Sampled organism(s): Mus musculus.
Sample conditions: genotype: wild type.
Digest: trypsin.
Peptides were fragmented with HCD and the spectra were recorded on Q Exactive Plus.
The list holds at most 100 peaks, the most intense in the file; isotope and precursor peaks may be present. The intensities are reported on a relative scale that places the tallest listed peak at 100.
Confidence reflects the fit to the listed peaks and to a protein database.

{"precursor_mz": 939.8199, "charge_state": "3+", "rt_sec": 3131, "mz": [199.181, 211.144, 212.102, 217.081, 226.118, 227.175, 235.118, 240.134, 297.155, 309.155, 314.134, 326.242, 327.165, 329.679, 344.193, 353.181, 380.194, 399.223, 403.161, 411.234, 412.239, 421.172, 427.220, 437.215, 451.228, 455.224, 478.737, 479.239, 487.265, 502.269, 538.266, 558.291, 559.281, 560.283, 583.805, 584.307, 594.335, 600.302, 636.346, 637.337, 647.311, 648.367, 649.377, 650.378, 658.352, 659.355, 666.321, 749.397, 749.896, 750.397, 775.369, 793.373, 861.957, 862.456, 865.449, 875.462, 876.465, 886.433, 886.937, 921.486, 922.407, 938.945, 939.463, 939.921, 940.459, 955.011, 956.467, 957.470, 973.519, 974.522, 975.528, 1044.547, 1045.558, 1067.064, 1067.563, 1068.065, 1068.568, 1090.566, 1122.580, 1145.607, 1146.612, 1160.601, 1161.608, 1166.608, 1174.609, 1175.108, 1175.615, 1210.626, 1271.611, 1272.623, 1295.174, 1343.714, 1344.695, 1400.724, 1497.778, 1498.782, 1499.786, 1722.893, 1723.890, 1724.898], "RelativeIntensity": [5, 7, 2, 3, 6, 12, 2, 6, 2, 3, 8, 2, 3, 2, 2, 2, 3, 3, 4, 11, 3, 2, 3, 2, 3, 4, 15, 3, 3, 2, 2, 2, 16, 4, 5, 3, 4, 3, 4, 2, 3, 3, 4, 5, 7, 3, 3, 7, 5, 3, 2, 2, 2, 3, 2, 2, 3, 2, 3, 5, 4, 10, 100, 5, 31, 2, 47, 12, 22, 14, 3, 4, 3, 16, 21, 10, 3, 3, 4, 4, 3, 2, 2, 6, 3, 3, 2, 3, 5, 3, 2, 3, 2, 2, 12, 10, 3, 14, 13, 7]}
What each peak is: 212.10: b3-18, 226.12: int PAG, 240.13: int APA, 297.16: int QPA, 309.16: b4-18, 327.17: b4, 353.18: y7-17^2, 380.19: b5-18, 451.23: b6-18, 455.22: int PAASQ, 487.27: y10^2, 538.27: b7-18, 594.34: y6, 666.32: b8-18, 749.40: y16^2, 749.90: y16^2 iso1, 750.40: y16^2 iso2, 861.96: y18^2, 862.46: y18^2 iso1, 876.47: y9, 955.01: y19^2, 973.52: y10, 974.52: y10 iso1, 975.53: y10 iso2, 1044.55: y11, 1045.56: y11 iso1, 1122.58: y23-18^2, 1145.61: y12, 1146.61: y12 iso1, 1166.61: y24-17^2, 1210.63: y25^2, 1343.71: y14, 1400.72: y15, 1497.78: y16, 1498.78: y16 iso1, 1499.79: y16 iso2, 1722.89: y18, 1723.89: y18 iso1, 1724.90: y18 iso2
Match: GTAPAASQPAGK(cm)PQPGPTTAPGPQPAGPPR (75%)
Neutral mass: 2816.438 Da